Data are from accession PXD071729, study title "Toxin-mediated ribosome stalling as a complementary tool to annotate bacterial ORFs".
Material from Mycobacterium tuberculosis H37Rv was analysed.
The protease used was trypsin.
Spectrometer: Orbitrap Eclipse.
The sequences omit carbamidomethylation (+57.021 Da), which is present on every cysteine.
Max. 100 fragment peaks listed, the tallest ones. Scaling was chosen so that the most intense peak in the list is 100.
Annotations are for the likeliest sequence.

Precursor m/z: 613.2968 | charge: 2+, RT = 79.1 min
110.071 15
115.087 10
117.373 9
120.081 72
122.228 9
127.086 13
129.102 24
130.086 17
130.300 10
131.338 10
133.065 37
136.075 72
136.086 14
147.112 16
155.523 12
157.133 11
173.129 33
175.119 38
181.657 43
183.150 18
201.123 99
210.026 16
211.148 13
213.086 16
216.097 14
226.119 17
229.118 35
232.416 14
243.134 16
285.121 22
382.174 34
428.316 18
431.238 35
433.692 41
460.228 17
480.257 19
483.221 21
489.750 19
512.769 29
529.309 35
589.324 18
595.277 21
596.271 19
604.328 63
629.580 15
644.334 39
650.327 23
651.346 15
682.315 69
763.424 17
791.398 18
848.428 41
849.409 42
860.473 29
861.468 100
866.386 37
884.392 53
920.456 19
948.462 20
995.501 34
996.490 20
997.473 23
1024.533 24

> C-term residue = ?
Arginine, written R.

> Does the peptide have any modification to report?
No.

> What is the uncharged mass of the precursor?
Using (m/z − 1.00728) × 2, the mass is 1224.579 Da.

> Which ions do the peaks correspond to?
y1 +R 175.119, y5 529.309, y6 +D 644.334, y7 +F 791.398, y8 +G 848.428, y9 +F 995.501, b2-H2O 213.086, imm. F 120.081

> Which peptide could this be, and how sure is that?
ETFGFDGSPIR - 99%

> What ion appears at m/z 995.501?
Ion y9 is the peak at m/z 995.501: the last 9 residues (FGFDGSPIR), charge 1+.

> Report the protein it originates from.
GTPase Der (der, P9WNL3), residues 439 to 449.

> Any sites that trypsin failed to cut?
No missed cleavages.